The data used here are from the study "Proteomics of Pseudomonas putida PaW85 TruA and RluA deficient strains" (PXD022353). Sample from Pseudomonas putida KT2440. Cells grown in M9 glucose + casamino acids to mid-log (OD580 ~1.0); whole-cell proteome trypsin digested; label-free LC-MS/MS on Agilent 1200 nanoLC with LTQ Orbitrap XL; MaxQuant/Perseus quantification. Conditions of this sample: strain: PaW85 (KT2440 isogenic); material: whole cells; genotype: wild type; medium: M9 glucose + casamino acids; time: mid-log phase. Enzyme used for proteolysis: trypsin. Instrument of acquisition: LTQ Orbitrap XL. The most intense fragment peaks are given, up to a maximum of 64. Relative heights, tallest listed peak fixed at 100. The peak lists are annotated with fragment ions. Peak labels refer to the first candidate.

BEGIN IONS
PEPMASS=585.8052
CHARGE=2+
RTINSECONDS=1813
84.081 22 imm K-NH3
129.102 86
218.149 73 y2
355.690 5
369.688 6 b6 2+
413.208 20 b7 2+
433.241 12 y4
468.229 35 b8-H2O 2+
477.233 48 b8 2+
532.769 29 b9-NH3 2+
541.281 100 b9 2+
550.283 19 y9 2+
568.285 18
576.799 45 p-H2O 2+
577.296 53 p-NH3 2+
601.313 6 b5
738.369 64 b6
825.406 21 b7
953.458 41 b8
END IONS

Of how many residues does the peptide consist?
Residue count: 10.

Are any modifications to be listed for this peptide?
No, none to report.

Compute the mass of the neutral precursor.
1169.596 Da, the result of (m/z minus 1.00728) times 2.

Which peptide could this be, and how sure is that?
AMRELHSQKA
Probability correct: 99%
Close rivals: none close